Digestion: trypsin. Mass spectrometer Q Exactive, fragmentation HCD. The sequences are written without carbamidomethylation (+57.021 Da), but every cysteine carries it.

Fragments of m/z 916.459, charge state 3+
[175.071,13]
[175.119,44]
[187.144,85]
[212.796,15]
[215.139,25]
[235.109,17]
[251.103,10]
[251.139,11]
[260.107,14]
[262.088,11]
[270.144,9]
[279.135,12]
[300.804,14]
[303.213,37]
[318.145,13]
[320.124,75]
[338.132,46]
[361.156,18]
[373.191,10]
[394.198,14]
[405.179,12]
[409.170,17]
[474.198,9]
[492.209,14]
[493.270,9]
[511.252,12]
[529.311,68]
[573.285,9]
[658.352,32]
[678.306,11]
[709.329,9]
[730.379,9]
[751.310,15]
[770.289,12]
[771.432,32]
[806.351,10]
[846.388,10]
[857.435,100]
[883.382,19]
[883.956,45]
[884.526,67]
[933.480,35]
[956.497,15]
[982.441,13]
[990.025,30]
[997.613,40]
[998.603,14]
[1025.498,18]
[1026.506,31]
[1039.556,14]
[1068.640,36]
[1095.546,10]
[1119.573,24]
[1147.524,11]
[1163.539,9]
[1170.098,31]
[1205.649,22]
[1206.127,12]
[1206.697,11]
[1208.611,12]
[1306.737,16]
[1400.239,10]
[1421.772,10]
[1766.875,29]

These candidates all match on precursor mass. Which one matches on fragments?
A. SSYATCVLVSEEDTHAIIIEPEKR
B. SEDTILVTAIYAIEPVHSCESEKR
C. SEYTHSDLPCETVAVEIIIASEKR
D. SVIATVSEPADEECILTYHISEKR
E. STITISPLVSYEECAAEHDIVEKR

Choice A, SSYATCVLVSEEDTHAIIIEPEKR. The b and y ions that match come to 20 for A, 3 for B, 2 for C, 2 for D and 2 for E.

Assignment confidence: 0.99
Fragment matches: b2+ = 175.071 | y1+ = 175.119 | internal-YA = 235.109 | internal-SY = 251.103 | internal-CV = 260.107 | y2+ = 303.213 | b3-H2O+ = 320.124 | b3+ = 338.132 | internal-TCV = 361.156 | internal-CVL = 373.191 | b4+ = 409.170 | b5-H2O+ = 492.209 | y4+ = 529.311 | y5+ = 658.352 | b7-H2O+ = 751.310 | y6+ = 771.432 | y15++ = 883.956 | y7+ = 884.526 | y16++ = 933.480 | y17++ = 990.025 | y8+ = 997.613 | y18++ = 1039.556 | y9+ = 1068.640 | y19++ = 1119.573 | y20++ = 1170.098 | y11+ = 1306.737 | y12+ = 1421.772 | y15+ = 1766.875